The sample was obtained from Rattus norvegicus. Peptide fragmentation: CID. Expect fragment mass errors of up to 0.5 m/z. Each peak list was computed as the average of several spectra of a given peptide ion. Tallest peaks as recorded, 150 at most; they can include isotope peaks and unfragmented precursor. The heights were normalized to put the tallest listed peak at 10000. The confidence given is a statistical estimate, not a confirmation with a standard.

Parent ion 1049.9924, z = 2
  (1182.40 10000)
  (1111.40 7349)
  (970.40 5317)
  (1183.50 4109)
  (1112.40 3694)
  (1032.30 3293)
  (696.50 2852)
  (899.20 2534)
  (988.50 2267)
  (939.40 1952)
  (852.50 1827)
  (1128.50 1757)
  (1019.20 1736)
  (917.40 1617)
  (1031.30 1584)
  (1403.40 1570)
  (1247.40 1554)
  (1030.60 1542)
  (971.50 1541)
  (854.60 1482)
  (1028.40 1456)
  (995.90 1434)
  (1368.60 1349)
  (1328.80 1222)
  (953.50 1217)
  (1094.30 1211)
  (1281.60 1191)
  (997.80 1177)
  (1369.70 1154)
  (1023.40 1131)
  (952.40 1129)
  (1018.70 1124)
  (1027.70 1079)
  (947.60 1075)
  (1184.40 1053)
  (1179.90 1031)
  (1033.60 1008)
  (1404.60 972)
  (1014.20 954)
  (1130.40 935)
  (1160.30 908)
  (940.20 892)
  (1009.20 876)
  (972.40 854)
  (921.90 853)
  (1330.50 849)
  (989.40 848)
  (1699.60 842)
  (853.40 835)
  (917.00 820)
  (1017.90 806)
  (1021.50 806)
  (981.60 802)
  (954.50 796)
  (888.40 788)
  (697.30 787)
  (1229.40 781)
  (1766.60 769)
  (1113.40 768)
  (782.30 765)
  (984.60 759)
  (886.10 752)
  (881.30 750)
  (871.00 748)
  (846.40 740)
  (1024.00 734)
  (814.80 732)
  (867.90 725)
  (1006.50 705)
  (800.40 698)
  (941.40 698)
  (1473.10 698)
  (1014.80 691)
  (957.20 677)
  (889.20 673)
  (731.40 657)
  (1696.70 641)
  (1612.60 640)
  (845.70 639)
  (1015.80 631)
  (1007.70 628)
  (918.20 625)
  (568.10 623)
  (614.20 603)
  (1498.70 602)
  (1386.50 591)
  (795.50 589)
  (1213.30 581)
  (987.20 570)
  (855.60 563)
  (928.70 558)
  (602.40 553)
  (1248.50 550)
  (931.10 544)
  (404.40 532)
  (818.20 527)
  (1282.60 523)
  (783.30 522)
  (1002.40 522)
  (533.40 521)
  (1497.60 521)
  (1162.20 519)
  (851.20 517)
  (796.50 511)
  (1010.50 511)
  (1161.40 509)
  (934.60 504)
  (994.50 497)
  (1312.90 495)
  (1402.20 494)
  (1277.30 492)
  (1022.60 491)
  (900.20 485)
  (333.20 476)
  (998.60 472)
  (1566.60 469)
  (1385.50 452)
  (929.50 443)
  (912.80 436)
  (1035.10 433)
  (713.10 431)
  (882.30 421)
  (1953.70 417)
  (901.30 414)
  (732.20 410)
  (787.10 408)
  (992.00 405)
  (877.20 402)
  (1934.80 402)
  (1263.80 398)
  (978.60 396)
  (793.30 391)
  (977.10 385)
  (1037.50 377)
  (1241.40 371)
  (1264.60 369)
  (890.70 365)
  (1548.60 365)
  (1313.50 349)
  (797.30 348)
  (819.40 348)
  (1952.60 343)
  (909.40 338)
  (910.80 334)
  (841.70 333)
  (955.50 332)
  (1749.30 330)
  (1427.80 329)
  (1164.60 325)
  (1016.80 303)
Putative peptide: VSAAASDESVAGDSGVYEASVK (confident, 99%)
Formula: C87H139N23O37
Theoretical neutral mass: 2097.9702 Da
Share of listed intensity explained: 47%
Peak identities:
333.20	y3
533.40	y5
696.50	y6
795.50	y7
852.50	y8
939.40	y9
1111.40	y11
1182.40	y12
1281.60	y13
1368.60	y14
1497.60	y15
1612.60	y16
1699.60	y17
602.40	b7
731.40	b8
818.20	b9
917.40	b10
988.50	b11
1160.30	b13
1247.40	b14
1403.40	b16
1566.60	b17
1766.60	b19
1037.50	y10-NH3
713.10	b8-H2O
800.40	b9-H2O
899.20	b10-H2O
970.40	b11-H2O
1229.40	b14-H2O
1385.50	b16-H2O
1548.60	b17-H2O
1934.80	b21-H2O
853.40	y8 iso1
900.20	b10-H2O iso1
971.50	b11-H2O iso1
989.40	b11 iso1
1112.40	y11 iso1
1161.40	b13 iso1
1183.50	y12 iso1
1248.50	b14 iso1
1282.60	y13 iso1
1369.70	y14 iso1
1404.60	b16 iso1
1498.70	y15 iso1